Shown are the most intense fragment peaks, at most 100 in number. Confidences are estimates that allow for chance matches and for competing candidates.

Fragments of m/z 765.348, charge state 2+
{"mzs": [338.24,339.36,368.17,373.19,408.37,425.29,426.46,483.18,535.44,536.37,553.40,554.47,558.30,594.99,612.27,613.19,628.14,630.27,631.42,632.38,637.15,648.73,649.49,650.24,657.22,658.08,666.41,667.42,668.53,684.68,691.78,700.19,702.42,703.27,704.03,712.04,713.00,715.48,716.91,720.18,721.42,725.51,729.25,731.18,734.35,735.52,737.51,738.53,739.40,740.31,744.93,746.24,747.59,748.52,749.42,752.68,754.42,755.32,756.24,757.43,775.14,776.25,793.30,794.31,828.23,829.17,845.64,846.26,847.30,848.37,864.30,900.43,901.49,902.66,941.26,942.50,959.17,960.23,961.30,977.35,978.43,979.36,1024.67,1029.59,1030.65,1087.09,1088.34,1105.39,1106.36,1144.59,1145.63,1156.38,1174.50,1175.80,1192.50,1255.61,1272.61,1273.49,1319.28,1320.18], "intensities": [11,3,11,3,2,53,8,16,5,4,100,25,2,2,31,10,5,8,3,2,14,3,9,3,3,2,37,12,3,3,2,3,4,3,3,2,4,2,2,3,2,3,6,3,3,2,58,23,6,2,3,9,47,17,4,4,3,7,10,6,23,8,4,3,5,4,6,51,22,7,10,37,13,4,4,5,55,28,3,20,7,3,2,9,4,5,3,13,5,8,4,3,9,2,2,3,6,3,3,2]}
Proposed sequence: EQQDEYAIQSYR
ID confidence: secure, 99%
Matched intensity: 63%
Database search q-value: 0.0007
Assigned peaks: [(338.24, "y2"), (425.29, "y3"), (553.40, "y4"), (666.41, "y5"), (737.51, "y6"), (900.43, "y7"), (1029.59, "y8"), (1144.59, "y9"), (1272.61, "y10"), (637.15, "y10++"), (630.27, "b5"), (793.30, "b6"), (864.30, "b7"), (977.35, "b8"), (1105.39, "b9"), (1192.50, "b10"), (649.49, "y5-NH3"), (1255.61, "y10-NH3"), (368.17, "b3-H2O"), (483.18, "b4-H2O"), (612.27, "b5-H2O"), (846.26, "b7-H2O"), (1174.50, "b10-H2O"), (756.24, "p-H2O++"), (426.46, "y3 iso1"), (554.47, "y4 iso1"), (631.42, "b5 iso1"), (667.42, "y5 iso1"), (738.53, "y6 iso1"), (794.31, "b6 iso1"), (847.30, "b7-H2O iso1"), (901.49, "y7 iso1"), (978.43, "b8 iso1"), (1030.65, "y8 iso1"), (1106.36, "b9 iso1"), (1145.63, "y9 iso1"), (1273.49, "y10 iso1")]

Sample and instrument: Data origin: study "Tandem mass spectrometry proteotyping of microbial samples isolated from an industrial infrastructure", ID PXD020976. Microbial isolates from water of two industrial radionuclide storage pools were cultured and identified by tandem mass spectrometry proteotyping (phylopeptidomics). Each isolate proteome was analysed to determine its taxonomy, with no experimental comparison between conditions. Cleaved with trypsin. Instrument for these spectra: LTQ Orbitrap. Fragment masses are of low resolution, good to about 0.5 m/z.